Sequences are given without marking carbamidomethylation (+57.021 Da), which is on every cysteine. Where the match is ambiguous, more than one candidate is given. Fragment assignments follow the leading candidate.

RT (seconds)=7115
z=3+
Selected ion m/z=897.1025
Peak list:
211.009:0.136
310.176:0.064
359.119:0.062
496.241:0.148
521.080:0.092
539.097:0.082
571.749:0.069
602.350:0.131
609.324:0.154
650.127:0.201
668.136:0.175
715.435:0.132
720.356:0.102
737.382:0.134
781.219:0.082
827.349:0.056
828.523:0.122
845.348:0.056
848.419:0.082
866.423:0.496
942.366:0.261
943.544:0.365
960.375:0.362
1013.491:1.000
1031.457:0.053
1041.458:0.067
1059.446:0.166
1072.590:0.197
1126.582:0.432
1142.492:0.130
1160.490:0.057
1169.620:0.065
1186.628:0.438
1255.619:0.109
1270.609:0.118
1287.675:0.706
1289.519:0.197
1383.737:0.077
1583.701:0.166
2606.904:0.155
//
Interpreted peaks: 359.12 [int. NED], 571.75 [b10-H2O 2+], 602.35 [y5], 715.44 [y6], 827.35 [b7-H2O], 828.52 [y7], 845.35 [b7], 942.37 [b8-H2O], 943.54 [y8], 960.38 [b8], 1031.46 [a9], 1059.45 [b9], 1072.59 [y9], 1142.49 [b10-H2O], 1160.49 [b10], 1186.63 [y10], 1287.68 [y11], 1289.52 [b11], 1383.74 [y12-NH3]
Candidate: Q(+0.98)EDKDDLDVTELTNEDLLDQLVK (confident)
PTMs: deamidation on Q1; Monoisotopic mass: 2688.2865 Da; Precursor error: -0.3 ppm; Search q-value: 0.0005; Order taken from the database: Q1-L7, D19-K23

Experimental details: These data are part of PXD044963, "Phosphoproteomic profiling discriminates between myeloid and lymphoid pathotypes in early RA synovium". The biological source of the sample is Homo sapiens. Sample details: material: synovial tissue biopsy; clinical group: rheumatoid arthritis, lymphoid pathotype; treatment: none (treatment-naive); extract: total proteome. Cleaved with trypsin. The peptides were measured on Q Exactive.